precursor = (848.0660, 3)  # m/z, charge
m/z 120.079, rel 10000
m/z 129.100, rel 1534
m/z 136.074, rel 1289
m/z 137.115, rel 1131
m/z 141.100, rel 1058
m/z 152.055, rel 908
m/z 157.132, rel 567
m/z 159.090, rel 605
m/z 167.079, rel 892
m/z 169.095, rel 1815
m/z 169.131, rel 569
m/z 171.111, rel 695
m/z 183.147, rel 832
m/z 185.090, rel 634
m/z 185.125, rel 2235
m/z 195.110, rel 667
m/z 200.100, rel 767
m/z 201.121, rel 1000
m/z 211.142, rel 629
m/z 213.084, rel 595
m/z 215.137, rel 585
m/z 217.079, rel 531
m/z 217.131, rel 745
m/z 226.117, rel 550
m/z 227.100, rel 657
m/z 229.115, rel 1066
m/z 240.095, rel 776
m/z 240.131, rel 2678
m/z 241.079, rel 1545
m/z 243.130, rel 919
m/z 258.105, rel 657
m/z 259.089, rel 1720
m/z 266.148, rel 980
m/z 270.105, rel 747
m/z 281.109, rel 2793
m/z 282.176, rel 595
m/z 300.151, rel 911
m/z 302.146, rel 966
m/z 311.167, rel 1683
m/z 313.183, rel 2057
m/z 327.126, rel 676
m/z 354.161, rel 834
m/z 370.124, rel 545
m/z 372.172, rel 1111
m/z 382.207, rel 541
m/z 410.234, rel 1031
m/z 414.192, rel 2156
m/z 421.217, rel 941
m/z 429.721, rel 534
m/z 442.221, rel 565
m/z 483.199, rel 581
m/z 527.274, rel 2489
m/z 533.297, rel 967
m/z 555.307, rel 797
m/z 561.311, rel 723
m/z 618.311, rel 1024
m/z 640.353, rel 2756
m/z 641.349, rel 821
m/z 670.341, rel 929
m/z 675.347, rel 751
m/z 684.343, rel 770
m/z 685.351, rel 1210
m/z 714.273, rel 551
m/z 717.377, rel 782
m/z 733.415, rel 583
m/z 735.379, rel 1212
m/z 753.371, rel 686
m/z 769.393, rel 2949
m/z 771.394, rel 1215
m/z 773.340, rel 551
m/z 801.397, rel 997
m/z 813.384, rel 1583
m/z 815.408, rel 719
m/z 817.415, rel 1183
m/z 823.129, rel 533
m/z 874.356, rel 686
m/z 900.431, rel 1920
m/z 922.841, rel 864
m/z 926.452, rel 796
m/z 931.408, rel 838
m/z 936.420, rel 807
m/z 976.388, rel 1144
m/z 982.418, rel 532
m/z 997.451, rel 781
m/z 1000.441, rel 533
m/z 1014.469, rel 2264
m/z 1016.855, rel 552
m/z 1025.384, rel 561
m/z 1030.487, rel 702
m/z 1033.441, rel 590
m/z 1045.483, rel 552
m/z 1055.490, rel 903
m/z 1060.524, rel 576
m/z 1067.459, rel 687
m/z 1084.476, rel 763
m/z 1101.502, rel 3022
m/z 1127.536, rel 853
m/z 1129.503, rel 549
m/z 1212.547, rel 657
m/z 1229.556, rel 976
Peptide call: IAQLEEELEEEQSNMELLNDR[+10.0083] (prob. 99%)
Mods: a heavy SILAC label on R21 | Molecular formula: C98[13C]6H170N24[15N]4O43S | Share of listed intensity explained: 31% | Protein: Myosin-10 (MYH10, P35580) | Precursor neutral mass: 2541.176 Da | Residues the ladder does not order: I1-A2, L4-E5, D20-R21
Fragment assignments: y9 = 1101.502, y6 = 769.393, y5 = 640.353, y4 = 527.274, y8 = 1014.469, b2 = 185.125, y3 = 414.192, b3 = 313.183, y7 = 900.431, b7 = 813.384, int(LEE) = 372.172, y10 = 1229.556, y2 = 300.151, b9 = 1055.490, int(LEE-H2O) = 354.161, y5 M+1 = 641.349, b5 = 555.307, b8 = 926.452, y8-NH3 = 997.451, b6 = 684.343, y9-NH3 = 1084.476, y10-NH3 = 1212.547, a2 = 157.132, int(AQLE) = 442.221

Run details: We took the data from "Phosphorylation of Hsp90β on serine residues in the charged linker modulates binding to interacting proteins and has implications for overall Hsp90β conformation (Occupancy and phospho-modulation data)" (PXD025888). The sample was obtained from Homo sapiens. The peptides were measured on Orbitrap Fusion.